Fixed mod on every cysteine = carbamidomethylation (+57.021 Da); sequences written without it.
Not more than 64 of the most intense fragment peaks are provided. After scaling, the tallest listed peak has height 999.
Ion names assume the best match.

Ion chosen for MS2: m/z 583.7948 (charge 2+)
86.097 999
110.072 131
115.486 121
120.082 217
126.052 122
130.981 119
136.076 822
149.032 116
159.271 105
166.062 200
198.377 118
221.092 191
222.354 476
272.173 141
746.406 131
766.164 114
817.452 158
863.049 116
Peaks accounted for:
272.173,y2
746.406,y6
817.452,y7
221.092,b2
120.082,imm F
136.076,imm Y
Possible identities:
- YGEAFEVVPR - probable
Chemical formula: C54H79N13O16; Theoretical neutral mass: 1165.5768 Da; Intensity explained: 38%; Backbone bonds with an ion: 4 of 9; Protein: T-complex protein 1 subunit theta (SMACR_01988, A0A8S8ZQT0); Residues: 441-450; Protein's organism: Sordaria macrospora; Residues the ladder does not order: Y1-G2, F5-V8, P9-R10

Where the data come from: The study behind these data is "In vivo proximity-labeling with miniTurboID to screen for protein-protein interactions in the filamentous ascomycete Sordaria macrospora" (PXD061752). Biological source: Sordaria macrospora. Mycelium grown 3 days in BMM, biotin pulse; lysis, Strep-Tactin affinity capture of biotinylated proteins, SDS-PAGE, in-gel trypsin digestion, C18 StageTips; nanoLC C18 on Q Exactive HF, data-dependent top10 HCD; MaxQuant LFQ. Conditions of this sample: material: mycelium, biotin affinity-enriched proteins; medium: Biomalt maize medium. Proteolysis: trypsin. MS instrument: Q Exactive HF. The software merged each recognised isotope cluster into one peak at charge 1.